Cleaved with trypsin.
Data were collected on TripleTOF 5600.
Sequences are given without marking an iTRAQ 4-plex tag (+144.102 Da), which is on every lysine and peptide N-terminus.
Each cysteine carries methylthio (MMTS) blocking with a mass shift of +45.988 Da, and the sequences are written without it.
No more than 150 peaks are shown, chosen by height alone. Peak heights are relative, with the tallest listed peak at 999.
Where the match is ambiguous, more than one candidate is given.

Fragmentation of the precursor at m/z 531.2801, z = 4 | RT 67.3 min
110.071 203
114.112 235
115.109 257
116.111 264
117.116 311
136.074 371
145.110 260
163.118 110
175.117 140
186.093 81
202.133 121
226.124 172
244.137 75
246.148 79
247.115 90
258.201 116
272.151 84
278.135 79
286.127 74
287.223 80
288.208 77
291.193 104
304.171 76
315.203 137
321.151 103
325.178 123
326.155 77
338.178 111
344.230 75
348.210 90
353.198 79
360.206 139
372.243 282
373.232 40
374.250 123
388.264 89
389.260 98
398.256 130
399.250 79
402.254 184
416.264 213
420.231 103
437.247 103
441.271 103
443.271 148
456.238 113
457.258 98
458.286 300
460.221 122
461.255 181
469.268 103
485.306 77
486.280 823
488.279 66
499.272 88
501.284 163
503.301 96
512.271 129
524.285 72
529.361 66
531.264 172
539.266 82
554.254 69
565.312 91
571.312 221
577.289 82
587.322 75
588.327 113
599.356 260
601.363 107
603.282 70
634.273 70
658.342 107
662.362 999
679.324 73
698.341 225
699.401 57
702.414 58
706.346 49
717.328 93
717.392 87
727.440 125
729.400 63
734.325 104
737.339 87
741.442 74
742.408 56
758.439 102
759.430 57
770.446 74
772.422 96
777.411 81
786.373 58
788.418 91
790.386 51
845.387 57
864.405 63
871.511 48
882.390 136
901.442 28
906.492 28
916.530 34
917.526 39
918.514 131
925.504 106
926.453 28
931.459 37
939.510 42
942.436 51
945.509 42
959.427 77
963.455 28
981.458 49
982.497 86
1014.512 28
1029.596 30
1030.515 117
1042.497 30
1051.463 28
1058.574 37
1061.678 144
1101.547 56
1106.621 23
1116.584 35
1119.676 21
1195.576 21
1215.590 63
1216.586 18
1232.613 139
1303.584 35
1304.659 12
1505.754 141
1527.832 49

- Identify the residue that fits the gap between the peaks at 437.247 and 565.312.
  Peak-to-peak difference 128.065; matches glutamine (Q), residue mass 128.059.

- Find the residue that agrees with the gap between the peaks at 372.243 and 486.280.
  The spacing comes out at 114.037. That corresponds to asparagine (N), residue mass 114.043.

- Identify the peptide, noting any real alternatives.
  LNNLQYNANRDPQVYR [very high, 99%]

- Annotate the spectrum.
  - reporter ion, 114.11
- reporter ion, 115.11
- reporter ion, 116.11
- reporter ion, 117.12
- Y immonium, 136.07
- whole tag, 145.11
- y1, 175.12
- y2-NH3, 321.15
- y2, 338.18
- b2, 372.24
- y3-NH3, 420.23
- y3, 437.25
- a3, 458.29
- b3, 486.28
- y4, 565.31
- b4, 599.36
- y5, 662.36
- y11++, 698.34
- y8-NH3, 1030.52
- y9-NH3, 1101.55
- y10-NH3, 1215.59
- y10-NH3 isotope, 1216.59
- y10, 1232.61
- y12-H2O, 1505.75

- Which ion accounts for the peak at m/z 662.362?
  For m/z 662.362, the assignment is y5: the last 5 residues (PQVYR), charge 1+.

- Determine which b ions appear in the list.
  b2, b3 and b4.

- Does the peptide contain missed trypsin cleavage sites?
  Missed cleavage count: 1; located after R10.